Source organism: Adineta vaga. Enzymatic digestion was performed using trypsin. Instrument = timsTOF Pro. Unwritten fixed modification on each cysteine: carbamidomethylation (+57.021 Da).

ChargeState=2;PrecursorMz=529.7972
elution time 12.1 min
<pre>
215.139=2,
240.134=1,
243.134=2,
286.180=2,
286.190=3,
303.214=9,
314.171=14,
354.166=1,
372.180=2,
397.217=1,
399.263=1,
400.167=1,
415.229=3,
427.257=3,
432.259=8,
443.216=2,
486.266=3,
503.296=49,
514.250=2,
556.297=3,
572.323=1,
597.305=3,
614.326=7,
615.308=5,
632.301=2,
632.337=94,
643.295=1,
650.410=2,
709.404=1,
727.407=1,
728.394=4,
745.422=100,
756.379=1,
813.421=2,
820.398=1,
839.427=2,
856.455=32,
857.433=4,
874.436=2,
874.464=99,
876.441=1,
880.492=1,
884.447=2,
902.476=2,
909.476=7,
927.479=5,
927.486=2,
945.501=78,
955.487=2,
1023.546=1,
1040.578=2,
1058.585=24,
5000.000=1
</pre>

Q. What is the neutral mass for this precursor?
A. 1057.580 Da, where the mass equals 2 times (m/z − 1.00728).

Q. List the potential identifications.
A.
1. LAELEAEKR (99%)

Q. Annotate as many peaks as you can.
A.
- 215.14: internal-EL-CO
- 243.13: internal-EL
- 286.19: y2-NH3
- 303.21: y2
- 314.17: b3
- 354.17: internal-ELE-H2O
- 372.18: internal-ELE
- 399.26: a4
- 415.23: y3-NH3
- 427.26: b4
- 432.26: y3
- 443.22: internal-AELE
- 486.27: y4-NH3
- 503.30: y4
- 556.30: b5
- 614.33: y5-H2O
- 615.31: y5-NH3
- 632.34: y5
- 727.41: y6-H2O
- 728.39: y6-NH3
- 745.42: y6
- 756.38: b7
- 856.46: y7-H2O
- 857.43: y7-NH3
- 874.46: y7
- 927.49: y8-H2O
- 945.50: y8
- 1058.59: parent

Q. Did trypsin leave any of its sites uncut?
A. Yes, 1: after K8.